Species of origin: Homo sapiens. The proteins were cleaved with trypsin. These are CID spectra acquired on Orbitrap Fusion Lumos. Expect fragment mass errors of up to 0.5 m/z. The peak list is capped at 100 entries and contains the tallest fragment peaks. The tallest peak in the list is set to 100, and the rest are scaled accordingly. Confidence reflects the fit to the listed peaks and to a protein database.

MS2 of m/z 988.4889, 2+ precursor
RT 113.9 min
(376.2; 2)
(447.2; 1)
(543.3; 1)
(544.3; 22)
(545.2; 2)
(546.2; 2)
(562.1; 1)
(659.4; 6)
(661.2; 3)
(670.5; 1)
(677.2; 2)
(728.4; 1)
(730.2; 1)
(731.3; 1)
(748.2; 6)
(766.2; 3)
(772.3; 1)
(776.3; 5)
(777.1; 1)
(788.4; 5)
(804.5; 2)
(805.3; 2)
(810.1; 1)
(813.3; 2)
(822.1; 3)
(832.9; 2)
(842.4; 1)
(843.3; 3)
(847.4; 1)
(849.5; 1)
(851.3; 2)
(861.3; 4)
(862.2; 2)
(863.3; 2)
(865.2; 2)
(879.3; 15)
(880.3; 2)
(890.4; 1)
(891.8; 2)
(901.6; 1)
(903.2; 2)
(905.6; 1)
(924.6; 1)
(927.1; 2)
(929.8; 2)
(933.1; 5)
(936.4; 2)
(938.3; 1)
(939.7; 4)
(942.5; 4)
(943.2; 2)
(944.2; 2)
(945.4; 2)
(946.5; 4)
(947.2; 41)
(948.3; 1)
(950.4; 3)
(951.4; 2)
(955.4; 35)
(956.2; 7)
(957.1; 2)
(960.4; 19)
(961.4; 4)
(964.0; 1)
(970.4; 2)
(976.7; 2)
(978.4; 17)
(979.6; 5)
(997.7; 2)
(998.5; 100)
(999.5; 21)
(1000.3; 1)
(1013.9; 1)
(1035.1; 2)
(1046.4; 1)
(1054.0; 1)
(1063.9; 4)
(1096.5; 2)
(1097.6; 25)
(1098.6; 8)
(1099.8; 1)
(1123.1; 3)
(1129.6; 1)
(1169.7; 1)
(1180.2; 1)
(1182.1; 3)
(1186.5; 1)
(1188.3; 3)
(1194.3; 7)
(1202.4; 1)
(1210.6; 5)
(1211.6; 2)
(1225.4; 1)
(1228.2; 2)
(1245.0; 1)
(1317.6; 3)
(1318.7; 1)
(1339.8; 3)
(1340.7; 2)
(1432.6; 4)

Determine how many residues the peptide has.
16 residues in total.

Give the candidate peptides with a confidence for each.
SDDDGFEIVPIEDPAK(tmt)
ID confidence: 0.99

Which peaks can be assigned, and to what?
mz,ion
998.5,y7
1097.6,y8
544.3,y3
999.5,y7 isotope
960.4,b9-H2O
978.4,b9
879.3,b8
1098.6,y8 isotope
748.2,b7-H2O
659.4,y4
1210.6,y9
979.6,prec-H2O++
788.4,y5
861.3,b8-H2O
961.4,b9-H2O isotope
1432.6,b13
950.4,a9
766.2,b7
1317.6,b12
1339.8,y10
545.2,y3 isotope
1211.6,y9 isotope
862.2,b8-H2O isotope
880.3,b8 isotope
1340.7,y10 isotope
1318.7,b12 isotope

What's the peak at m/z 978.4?
For m/z 978.4, the assignment is b9: the first 9 residues (SDDDGFEIV), charge 1+.

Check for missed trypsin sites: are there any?
Missed sites: 0.